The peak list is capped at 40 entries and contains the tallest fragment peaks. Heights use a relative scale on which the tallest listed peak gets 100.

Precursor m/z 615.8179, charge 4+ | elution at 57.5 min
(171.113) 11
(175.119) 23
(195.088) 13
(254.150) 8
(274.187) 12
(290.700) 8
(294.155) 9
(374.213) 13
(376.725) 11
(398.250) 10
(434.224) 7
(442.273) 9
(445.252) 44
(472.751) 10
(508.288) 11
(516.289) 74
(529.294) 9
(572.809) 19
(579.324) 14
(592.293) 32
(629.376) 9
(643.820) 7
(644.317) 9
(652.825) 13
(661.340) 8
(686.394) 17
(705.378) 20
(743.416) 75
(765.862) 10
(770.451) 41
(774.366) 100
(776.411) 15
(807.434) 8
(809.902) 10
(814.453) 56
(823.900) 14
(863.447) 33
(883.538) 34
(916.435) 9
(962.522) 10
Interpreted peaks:
y1 +R	175.119
y3 +QA	374.213
y4 +A	445.252
y5 +A	516.289
y6 +L	629.376
y7 +G	686.394
y8 +G	743.416
y9 +A	814.453
b2 +HG	195.088
b3 +V	294.155
b5 +TL	508.288
b6 +A	579.324
b8 +VE	807.434
b9++ +H	472.751
b10++ +L	529.294
b11++ +S	572.809
b12++ +C[+57.0215]	652.825
b14++ +QD	774.366
b15++ +V	823.900
b17+++ +AG	592.293
b18++ +G	916.435
b12-H2O++	643.820
b14-NH3++	765.862
int AV	171.113
b12-H2O++ M+1	644.317
Candidate sequences:
1. HGVTLAVEHLSC[+57.0215]QDVAGGLAAQAR (prob. 0.99)
Mods: carbamidomethylation on C12
Molecular formula: C103H170N34O34S
Monoisotopic mass: 2459.2339 Da
Source protein: Amidohydrolase domain protein (MXAN_5118, Q1D251)
Location: 118-141
Residues the ladder does not order: H1-G2, T4-L5, V7-E8, Q13-D14, Q22-A23

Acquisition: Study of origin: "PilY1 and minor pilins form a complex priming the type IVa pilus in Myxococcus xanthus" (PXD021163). The sample was obtained from Myxococcus xanthus DK 1622. Sample conditions: strain: DK1622 derivative. Cleavage enzyme: trypsin. The measurements were made on Q Exactive.